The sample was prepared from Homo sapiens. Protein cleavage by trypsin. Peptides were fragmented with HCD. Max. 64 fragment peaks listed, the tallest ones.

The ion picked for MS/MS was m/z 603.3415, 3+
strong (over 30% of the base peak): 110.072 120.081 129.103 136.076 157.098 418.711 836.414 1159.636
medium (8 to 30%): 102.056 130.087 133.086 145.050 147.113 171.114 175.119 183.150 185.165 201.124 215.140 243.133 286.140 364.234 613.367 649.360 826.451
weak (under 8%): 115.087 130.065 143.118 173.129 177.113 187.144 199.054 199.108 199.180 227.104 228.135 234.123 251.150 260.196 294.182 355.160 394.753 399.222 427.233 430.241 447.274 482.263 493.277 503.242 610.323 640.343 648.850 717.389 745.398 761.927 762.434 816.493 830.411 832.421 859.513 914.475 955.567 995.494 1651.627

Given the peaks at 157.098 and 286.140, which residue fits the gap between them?
Gap of 129.042 observed, consistent with residue mass 129.043 for glutamate (E).

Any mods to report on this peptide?
Yes, it has carbamylation on the N-terminus.

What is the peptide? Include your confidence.
[+43.0058]-LELLHPIIPEQSTFK (very high)

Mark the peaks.
147.11	y1
294.18	y2
482.26	y4
610.32	y5
836.41	y7
418.71	y7^2+
1159.64	y10
648.85	y11^2+
761.93	y13^2+
826.45	y14^2+
157.10	b1
286.14	b2
399.22	b3
649.36	b5
859.51	b7
130.09	y1-NH3
640.34	y11-NH3^2+
129.10	a1
199.11	PE-CO internal
215.14	EL-CO internal
227.10	PE internal
243.13	EL internal
251.15	LH internal
355.16	PEQ internal
364.23	LLH internal
493.28	ELLH internal
102.06	Imm-E
110.07	Imm-H
120.08	Imm-F
762.43	y13^2+ isotope